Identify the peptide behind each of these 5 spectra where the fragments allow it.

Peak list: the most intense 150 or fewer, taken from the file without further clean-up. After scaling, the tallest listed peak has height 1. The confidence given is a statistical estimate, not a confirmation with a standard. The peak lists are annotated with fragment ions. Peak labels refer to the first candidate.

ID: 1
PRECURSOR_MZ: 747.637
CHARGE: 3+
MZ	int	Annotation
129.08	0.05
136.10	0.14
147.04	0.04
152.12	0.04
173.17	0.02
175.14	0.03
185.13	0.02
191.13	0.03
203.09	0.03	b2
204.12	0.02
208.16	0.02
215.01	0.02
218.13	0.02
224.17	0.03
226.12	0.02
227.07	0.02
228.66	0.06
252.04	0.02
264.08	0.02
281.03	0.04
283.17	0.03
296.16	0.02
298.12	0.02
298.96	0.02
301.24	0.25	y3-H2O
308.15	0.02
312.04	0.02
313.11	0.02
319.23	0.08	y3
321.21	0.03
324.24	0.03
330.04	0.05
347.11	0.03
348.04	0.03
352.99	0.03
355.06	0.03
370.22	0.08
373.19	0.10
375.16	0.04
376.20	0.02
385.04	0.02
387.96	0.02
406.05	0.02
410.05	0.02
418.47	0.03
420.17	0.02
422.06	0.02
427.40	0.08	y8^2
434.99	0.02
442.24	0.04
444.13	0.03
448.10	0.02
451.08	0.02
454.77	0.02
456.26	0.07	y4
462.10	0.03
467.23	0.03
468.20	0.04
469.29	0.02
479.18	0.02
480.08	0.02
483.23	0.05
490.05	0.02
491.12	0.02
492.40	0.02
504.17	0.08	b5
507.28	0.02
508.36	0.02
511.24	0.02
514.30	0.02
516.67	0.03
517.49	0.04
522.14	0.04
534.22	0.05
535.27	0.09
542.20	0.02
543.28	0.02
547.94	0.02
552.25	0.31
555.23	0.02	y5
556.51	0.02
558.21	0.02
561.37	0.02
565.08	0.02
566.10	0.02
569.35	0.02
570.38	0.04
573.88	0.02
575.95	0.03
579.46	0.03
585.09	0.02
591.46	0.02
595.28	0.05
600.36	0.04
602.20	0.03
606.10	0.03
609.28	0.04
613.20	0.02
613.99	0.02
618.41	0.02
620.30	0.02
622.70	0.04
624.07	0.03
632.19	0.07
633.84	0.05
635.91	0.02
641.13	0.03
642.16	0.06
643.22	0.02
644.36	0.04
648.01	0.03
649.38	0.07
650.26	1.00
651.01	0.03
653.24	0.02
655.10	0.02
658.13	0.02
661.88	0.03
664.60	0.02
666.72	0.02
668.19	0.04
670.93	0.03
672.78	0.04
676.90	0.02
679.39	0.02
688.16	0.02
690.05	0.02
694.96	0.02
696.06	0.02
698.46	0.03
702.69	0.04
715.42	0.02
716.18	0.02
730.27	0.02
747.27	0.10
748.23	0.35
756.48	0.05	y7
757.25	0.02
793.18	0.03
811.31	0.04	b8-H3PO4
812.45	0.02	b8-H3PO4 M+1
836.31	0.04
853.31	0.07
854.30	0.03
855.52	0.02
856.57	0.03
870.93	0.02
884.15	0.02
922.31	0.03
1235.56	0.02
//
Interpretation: DSLSTHTS[Phospho]PSQS[Phospho]PNSVHGSR
Match confidence: 40%
Close rivals: DSLSTHT[Phospho]SPSQS[Phospho]PNSVHGSR (confidence 15%); DSLSTHTSPS[Phospho]QS[Phospho]PNSVHGSR (confidence 10%); DSLS[Phospho]THTSPSQS[Phospho]PNSVHGSR (confidence 10%); anything else (confidence 25%)
Localization is not certain.

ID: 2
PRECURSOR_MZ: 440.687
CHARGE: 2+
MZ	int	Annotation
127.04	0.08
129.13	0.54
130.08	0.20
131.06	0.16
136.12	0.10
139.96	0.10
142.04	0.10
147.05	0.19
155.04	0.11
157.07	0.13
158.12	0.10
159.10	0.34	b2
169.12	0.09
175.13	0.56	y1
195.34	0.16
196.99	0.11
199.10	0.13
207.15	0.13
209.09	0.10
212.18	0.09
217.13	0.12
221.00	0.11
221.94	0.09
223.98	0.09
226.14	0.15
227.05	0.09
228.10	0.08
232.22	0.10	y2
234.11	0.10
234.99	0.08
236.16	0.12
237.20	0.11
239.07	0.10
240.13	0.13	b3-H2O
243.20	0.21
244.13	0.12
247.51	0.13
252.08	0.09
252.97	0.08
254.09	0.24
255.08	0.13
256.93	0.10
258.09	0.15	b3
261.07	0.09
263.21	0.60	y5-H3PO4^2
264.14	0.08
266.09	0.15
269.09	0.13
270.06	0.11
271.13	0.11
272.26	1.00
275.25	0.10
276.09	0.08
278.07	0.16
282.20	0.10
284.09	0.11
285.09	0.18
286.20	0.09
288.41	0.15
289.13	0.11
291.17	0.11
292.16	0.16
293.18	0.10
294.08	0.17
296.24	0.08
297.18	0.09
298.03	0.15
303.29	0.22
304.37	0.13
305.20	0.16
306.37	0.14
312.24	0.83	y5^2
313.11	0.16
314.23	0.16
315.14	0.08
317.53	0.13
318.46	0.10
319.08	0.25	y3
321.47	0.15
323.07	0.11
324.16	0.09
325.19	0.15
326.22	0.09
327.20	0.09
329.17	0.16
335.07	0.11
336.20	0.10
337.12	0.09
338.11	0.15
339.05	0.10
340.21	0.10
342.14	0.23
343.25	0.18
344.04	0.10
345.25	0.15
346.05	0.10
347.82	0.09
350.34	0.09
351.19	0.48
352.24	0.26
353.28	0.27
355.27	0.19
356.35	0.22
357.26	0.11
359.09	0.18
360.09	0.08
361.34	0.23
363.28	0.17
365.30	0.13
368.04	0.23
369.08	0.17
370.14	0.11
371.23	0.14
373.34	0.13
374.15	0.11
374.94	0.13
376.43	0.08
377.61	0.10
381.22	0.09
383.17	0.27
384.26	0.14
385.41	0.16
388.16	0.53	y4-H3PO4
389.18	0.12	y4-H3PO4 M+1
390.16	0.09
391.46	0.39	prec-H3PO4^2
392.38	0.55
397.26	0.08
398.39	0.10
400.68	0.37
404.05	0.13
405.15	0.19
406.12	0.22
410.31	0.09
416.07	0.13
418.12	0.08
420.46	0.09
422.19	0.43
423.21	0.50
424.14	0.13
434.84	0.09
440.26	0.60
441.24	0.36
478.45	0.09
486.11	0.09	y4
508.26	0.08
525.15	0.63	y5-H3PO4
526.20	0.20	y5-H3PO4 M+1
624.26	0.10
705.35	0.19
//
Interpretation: ASVHS[Phospho]SGR
Match confidence: 55%
Close rivals: AS[Phospho]VHSSGR (confidence 40%)
Localization is not certain.
Source protein: FACT complex subunit SPT16 (Supt16h, Q920B9) | Residues: 1022-1029 | Protein's organism: Mus musculus

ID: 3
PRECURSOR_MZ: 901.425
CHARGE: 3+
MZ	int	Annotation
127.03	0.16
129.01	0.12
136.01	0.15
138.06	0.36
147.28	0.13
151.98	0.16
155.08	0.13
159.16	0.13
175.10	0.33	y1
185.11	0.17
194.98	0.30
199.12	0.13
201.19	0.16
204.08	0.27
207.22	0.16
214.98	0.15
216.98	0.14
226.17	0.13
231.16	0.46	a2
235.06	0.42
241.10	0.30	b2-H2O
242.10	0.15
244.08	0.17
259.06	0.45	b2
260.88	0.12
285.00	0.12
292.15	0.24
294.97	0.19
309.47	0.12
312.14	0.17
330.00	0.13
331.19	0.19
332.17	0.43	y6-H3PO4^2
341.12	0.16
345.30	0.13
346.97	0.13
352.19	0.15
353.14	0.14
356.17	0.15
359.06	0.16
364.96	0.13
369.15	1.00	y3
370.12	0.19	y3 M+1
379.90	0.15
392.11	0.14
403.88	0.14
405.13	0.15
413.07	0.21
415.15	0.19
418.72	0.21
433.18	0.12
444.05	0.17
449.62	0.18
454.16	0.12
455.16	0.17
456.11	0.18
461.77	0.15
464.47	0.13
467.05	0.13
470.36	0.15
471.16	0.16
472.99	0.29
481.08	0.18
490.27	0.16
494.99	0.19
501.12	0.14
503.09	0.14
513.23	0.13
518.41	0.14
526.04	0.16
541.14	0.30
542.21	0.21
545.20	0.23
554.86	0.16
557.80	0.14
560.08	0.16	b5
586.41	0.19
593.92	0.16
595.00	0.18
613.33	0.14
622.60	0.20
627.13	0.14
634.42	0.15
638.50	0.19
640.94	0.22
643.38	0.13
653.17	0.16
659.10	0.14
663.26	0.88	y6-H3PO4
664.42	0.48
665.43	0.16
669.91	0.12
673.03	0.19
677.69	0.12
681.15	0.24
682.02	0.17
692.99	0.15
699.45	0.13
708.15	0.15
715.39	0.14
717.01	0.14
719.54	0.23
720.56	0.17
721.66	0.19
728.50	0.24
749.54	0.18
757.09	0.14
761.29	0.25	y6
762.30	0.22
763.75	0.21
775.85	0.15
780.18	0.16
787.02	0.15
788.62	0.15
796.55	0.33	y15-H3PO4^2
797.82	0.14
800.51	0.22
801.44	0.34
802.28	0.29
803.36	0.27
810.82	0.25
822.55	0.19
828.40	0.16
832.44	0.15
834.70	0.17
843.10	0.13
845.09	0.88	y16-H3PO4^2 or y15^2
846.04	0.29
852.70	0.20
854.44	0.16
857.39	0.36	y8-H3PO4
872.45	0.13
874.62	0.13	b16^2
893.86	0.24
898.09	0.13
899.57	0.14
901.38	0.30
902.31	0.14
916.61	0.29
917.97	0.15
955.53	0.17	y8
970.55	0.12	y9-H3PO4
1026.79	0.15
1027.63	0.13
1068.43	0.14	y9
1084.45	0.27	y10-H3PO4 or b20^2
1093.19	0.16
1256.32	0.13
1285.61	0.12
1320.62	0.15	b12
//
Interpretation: EEVDSENIPHGLLSNLGHPQS[Phospho]PPR
Match confidence: 99%
Theoretical neutral mass: 2701.2497 Da | Source protein: S-phase kinase-associated protein 2 (Skp2, Q9Z0Z3) | Residues: 44-67 | Protein's organism: Mus musculus

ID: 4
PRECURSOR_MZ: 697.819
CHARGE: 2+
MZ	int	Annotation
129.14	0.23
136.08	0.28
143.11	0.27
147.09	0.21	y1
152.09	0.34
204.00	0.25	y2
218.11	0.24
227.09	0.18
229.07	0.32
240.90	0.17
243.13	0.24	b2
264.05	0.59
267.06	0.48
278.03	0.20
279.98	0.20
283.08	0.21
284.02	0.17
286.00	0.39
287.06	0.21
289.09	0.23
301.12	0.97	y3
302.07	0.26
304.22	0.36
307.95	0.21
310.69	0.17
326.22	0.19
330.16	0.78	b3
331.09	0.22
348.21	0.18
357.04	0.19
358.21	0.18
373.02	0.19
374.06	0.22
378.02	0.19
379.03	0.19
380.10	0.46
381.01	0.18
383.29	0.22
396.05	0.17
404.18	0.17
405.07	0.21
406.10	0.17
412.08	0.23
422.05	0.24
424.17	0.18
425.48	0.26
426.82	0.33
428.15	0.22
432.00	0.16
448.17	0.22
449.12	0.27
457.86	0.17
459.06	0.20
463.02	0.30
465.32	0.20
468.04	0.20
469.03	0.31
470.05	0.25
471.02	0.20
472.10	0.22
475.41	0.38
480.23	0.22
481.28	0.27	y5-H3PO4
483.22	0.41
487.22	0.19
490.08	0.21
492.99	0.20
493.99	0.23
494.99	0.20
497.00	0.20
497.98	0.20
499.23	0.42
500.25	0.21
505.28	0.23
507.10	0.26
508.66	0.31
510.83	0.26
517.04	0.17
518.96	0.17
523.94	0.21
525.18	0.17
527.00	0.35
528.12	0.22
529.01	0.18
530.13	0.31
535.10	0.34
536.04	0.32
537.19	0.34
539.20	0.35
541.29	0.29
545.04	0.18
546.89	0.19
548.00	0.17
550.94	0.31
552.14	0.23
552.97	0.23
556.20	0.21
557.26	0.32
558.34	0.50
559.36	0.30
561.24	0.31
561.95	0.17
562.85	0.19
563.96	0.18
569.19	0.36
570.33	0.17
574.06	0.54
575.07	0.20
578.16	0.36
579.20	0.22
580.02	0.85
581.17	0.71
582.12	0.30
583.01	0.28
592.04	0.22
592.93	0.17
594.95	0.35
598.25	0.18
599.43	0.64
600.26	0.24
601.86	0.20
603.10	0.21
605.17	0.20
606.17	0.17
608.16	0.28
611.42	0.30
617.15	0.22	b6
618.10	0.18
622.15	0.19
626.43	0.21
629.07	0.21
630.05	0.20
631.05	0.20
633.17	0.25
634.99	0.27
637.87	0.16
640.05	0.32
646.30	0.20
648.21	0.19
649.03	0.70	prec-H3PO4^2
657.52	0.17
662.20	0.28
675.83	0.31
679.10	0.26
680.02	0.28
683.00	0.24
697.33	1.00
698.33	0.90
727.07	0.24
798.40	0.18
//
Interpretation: KNSETGGAAPT[Phospho]PGK
Match confidence: 85%
Close rivals: KNS[Phospho]ETGGAAPTPGK (confidence 5%); KNSET[Phospho]GGAAPTPGK (confidence 5%)
Localization is not certain.
Theoretical neutral mass: 1393.6239 Da | Source protein: SH2 domain-containing adapter protein E (She, Q8BSD5) | Residues: 62-75 | Protein's organism: Mus musculus

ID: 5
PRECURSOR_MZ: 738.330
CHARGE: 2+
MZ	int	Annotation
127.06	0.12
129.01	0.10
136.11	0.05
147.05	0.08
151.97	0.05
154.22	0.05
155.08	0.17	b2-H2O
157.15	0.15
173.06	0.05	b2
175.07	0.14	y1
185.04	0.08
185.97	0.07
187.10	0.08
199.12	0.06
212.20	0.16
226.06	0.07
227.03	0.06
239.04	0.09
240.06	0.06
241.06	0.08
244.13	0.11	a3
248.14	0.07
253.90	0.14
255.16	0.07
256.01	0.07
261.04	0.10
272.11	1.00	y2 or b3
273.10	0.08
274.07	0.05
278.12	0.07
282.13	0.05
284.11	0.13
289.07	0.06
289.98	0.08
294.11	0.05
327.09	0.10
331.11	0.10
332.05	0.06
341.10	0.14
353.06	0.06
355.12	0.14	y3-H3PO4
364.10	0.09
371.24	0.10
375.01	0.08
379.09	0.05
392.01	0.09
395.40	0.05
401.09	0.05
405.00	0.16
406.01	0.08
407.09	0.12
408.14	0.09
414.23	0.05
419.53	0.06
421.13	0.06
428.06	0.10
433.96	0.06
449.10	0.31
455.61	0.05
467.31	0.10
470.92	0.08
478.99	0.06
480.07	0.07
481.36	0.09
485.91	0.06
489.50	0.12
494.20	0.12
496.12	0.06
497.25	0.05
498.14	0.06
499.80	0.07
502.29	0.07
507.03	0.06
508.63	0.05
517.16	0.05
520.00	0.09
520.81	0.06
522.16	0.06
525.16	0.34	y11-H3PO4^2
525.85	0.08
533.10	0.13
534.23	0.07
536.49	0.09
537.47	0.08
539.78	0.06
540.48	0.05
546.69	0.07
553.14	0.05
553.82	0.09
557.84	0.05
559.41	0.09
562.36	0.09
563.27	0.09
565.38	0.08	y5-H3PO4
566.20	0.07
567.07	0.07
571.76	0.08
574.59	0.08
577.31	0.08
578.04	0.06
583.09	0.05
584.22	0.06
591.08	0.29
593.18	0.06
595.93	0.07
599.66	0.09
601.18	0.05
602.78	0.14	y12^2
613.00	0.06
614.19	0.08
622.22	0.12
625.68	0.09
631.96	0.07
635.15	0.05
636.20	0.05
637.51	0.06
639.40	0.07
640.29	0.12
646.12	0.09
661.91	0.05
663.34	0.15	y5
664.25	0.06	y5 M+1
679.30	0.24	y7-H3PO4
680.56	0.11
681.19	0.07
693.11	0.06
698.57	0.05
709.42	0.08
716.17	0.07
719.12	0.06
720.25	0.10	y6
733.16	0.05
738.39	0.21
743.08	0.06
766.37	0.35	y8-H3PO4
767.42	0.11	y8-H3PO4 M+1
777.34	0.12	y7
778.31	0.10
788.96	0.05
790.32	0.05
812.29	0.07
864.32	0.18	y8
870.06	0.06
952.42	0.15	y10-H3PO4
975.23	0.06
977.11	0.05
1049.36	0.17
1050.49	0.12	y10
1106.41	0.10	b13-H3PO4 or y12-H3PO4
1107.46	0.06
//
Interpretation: GDVGPGESGGPLT[Phospho]PR
Match confidence: 99%
Theoretical neutral mass: 1474.6453 Da | Source protein: ETS domain-containing transcription factor ERF (Erf, P70459) | Residues: 517-531 | Protein's organism: Mus musculus

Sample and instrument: Sample origin: Mus musculus. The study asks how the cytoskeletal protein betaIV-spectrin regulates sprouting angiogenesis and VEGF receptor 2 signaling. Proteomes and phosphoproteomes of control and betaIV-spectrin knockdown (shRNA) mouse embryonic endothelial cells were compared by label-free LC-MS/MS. MS used: Orbitrap Fusion Lumos. The fragment scans are low resolution (about ±0.5 m/z).